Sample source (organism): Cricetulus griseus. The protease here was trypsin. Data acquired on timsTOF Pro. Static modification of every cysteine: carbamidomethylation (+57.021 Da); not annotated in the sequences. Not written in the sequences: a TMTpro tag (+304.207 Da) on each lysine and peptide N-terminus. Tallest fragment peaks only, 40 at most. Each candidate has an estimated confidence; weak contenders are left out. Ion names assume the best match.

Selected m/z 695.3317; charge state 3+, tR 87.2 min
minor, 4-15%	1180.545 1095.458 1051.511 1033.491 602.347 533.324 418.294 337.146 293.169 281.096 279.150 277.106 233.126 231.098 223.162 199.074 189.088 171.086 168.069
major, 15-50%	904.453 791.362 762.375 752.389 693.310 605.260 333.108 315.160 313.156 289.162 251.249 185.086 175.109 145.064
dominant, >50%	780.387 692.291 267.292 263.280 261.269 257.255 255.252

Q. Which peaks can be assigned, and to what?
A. 692.291 (y7), 780.387 (b4), 791.362 (y8), 605.260 (y6), 904.453 (y9), 752.389 (a4), 289.162 (y2), 762.375 (b4-H2O), 533.324 (b2), 1033.491 (y10), 1180.545 (b8), 418.294 (b1), 1051.511 (b7)

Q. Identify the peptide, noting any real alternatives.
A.
1. LDCSPSSELVSGGSDNR [very strong]

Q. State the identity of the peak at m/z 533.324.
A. It is b2 at m/z 533.324: the first 2 residues (LD), charge 1+.